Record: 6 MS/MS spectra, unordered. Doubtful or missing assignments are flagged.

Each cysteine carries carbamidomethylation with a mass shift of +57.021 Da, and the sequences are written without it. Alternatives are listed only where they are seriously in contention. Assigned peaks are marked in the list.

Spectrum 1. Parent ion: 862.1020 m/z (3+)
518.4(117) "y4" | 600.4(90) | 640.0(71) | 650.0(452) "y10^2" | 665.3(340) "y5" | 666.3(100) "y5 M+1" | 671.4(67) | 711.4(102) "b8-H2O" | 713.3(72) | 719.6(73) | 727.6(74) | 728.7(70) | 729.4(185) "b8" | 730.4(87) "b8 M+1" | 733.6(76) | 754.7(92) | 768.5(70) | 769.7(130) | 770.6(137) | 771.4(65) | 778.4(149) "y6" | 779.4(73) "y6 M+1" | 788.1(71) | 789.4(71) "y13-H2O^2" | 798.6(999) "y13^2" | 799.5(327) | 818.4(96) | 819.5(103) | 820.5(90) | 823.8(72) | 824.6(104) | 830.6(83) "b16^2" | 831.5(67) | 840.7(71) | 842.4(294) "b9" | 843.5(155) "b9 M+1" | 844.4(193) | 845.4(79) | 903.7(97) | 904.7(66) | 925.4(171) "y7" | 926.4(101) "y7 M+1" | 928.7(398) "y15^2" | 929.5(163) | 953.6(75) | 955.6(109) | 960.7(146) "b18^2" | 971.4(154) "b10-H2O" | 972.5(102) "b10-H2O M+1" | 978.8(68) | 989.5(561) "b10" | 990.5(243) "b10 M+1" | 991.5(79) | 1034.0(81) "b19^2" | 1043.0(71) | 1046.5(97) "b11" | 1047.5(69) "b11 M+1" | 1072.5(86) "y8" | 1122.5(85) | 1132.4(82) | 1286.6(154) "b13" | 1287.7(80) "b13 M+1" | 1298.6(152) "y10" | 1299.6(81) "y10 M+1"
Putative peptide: ATGIADTVLFGPE[Methyl]PEFFLFDDIR
How sure: toss-up, 40%
Could also be: anything else, toss-up, 60%

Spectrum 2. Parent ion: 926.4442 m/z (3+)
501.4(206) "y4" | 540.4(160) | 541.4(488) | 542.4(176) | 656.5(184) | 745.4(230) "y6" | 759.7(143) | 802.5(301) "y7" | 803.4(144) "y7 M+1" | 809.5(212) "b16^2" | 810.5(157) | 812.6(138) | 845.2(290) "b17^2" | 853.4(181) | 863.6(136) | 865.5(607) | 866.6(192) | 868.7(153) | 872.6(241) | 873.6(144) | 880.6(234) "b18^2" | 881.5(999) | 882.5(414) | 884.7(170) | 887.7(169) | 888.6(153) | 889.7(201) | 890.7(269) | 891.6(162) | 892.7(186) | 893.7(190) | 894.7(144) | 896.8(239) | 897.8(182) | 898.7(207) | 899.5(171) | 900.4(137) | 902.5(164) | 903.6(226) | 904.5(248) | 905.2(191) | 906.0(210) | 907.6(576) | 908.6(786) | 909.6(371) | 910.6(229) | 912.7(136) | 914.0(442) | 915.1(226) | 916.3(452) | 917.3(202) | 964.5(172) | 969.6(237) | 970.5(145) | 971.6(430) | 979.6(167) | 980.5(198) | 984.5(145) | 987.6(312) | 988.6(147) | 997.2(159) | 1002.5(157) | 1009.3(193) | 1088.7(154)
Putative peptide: NMITGAAQM[Dioxidation]DGAILVVAATDGPM[Oxidation]PQTR
How sure: long shot, 15%
Could also be: NM[Dioxidation]ITGAAQMDGAILVVAATDGPM[Oxidation]PQTR, long shot, 15%; anything else, likely, 70%

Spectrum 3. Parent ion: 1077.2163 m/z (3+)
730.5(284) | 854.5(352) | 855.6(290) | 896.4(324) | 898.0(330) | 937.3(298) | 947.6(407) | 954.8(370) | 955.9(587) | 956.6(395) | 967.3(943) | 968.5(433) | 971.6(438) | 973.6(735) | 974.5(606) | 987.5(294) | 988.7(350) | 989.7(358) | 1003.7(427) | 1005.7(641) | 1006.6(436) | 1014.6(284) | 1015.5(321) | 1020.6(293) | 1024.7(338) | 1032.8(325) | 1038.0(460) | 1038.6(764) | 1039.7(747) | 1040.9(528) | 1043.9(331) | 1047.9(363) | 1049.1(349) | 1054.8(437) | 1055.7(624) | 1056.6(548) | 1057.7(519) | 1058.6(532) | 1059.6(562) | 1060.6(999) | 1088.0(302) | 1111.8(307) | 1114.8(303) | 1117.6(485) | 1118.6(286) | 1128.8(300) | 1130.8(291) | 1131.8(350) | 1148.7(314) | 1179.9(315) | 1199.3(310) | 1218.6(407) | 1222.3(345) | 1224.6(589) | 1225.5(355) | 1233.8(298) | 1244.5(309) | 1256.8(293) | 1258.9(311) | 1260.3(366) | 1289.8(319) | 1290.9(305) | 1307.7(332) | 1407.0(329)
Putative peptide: unidentified

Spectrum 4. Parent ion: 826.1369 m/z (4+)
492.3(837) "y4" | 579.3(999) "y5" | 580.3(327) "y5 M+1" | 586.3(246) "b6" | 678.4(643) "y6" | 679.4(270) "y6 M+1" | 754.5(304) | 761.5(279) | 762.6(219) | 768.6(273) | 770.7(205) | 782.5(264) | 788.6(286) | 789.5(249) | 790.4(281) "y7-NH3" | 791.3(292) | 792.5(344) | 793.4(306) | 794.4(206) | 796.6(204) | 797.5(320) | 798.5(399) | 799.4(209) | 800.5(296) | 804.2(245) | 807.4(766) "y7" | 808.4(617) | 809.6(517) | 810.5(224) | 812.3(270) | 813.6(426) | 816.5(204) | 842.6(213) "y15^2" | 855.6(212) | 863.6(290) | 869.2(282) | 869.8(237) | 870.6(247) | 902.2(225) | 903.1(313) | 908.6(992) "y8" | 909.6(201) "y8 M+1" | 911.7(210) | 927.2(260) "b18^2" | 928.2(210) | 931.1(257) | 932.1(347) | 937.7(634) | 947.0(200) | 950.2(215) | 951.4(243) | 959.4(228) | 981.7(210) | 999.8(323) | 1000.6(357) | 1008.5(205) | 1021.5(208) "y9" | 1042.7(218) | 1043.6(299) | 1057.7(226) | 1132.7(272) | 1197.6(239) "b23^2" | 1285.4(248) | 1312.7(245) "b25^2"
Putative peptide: GDGEQVAGGETVANW[Dioxidation]DPHTMPVITEVSGFIR
How sure: likely, 65%
Could also be: GDGEQVAGGETVANWDPHTM[Dioxidation]PVITEVSGFIR, long shot, 10%; anything else, long shot, 25%

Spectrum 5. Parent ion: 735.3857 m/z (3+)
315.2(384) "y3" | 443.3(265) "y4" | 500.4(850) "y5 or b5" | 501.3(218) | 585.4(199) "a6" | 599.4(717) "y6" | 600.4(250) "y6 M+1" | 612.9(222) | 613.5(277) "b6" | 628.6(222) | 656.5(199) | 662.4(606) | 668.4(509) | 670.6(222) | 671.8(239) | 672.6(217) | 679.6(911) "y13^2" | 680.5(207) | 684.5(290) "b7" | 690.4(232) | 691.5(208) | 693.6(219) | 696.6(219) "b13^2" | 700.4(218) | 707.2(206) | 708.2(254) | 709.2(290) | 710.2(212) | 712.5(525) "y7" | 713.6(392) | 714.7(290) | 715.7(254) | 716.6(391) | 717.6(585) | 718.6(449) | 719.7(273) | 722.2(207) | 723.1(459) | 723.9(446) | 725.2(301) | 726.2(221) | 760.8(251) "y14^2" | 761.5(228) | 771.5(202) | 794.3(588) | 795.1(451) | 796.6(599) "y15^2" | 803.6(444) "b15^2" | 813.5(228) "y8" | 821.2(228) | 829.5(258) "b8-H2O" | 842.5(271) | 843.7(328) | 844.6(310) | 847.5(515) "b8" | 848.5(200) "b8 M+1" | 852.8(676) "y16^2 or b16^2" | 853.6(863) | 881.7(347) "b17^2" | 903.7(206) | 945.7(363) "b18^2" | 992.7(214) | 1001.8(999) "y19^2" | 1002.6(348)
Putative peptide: TTPSIIAYTQDGE[Methyl]TLVGQPAK
How sure: likely, 70%
Could also be: TTPSIIAYTQD[Methyl]GETLVGQPAK, long shot, 15%; anything else, long shot, 15%

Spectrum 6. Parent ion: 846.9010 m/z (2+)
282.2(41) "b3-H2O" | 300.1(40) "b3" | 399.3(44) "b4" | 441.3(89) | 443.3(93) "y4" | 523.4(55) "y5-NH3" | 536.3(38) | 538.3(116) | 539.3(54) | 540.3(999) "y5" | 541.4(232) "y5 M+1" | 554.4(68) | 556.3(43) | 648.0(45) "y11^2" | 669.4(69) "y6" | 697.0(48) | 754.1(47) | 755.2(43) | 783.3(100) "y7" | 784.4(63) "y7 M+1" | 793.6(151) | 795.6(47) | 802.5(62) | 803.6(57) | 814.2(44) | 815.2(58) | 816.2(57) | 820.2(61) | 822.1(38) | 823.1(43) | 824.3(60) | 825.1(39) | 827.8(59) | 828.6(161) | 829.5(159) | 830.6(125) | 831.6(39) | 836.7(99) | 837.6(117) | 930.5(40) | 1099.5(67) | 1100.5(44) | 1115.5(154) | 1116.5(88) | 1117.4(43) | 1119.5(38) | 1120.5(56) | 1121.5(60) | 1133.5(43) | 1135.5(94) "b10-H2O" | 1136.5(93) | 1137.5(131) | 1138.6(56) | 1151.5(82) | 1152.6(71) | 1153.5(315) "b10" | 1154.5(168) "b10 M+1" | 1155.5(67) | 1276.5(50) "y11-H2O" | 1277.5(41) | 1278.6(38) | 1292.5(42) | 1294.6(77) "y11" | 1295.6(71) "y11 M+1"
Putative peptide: VSLVYGQM[Dioxidation]NEPPGNR
How sure: very likely, 85%
Could also be: anything else, long shot, 15%

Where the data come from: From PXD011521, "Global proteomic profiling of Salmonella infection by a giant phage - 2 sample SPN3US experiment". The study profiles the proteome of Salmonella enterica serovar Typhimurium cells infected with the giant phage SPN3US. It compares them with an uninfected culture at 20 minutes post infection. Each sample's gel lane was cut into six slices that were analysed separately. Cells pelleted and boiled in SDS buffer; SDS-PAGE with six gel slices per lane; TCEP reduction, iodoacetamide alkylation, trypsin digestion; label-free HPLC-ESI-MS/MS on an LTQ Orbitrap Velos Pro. Proteins were cut into peptides with trypsin. Instrument used: LTQ Orbitrap Velos. Fragment tolerance: 0.5 m/z.